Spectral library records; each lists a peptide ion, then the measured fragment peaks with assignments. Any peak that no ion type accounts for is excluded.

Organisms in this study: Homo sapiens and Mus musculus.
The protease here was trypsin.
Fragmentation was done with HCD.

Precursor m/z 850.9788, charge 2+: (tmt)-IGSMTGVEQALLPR
158.091[41] <y1-NH3>|175.118[187] <y1>|230.169[999] <cleaved tag>|255.144[83] <y2-NH3>|272.170[122] <y2>|315.258[117] <a1>|343.254[132] <b1>|400.275[46] <b2>|498.340[56] <y4>|697.436[70] <y6>
776.411[92] <b6>|875.488[77] <b7>|1083.600[70] <y10>|1132.590[73] <b9>|1358.698[234] <y13>
Assignment confidence: high, 99%

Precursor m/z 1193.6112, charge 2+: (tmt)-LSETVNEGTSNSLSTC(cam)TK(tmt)
230.169[999] <cleaved tag>|315.258[219] <a1>|343.254[347] <b1>|376.275[229] <y1>|430.285[165] <b2>|459.312[39] <y2-H2O>|477.322[198] <y2>|531.334[139] <a3>|559.328[404] <b3>|632.379[100] <a4>
637.353[191] <y3>|642.368[84] <b4-H2O>|660.374[484] <b4>|731.445[138] <a5>|738.402[222] <y4>|759.442[285] <b5>|825.431[376] <y5>|873.485[245] <b6>|938.521[89] <y6>|1002.525[193] <b7>
1025.547[165] <y7>|1059.544[96] <b8>|1139.583[87] <y8>|1160.589[63] <b9>|1184.604[94] <prec-H2O++>|1226.611[90] <y9>|1327.674[50] <y10>|1361.663[76] <b11>|1384.691[149] <y11>|1448.693[47] <b12>
1513.713[45] <y12>|1627.793[58] <y13>
Assignment confidence: high, 99%

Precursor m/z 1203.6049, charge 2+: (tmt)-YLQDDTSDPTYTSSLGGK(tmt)
230.170[999] <cleaved tag>|242.150[35] <int. LQ>|365.239[263] <a1>|376.275[187] <y1>|393.234[586] <b1>|433.297[219] <y2>|478.322[86] <a2>|490.319[470] <y3>|506.318[291] <b2>|603.403[171] <y4>
606.385[96] <a3>|634.376[206] <b3>|690.433[212] <y5>|749.402[408] <b4>|777.466[251] <y6>|864.430[478] <b5>|878.514[208] <y7>|965.470[102] <b6>|1041.576[151] <y8>|1052.510[80] <b7>
1142.624[51] <y9>|1149.519[98] <b8-H2O>|1167.535[796] <b8>|1194.606[51] <prec-H2O++>|1195.090[40] <prec-NH3++>|1221.659[63] <y10-H2O>|1239.677[785] <y10>|1354.702[81] <y11>|1365.640[47] <b10>|1542.793[96] <y13>
1657.813[49] <y14>|1772.830[31] <y15>
Assignment confidence: high, 99%

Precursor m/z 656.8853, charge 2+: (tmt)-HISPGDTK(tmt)
110.071[38] <immonium H>|230.170[999] <cleaved tag>|339.234[210] <a1>|367.229[792] <b1>|376.276[192] <y1>|452.319[101] <a2>|477.323[566] <y2>|480.313[317] <b2>|549.339[30] <b3-H2O>|567.345[253] <b3>
648.368[76] <prec-NH3++>|746.423[492] <y5>|815.444[28] <y6-H2O>|833.454[459] <y6>|836.446[122] <b6>|946.537[208] <y7>
Assignment confidence: high, 99%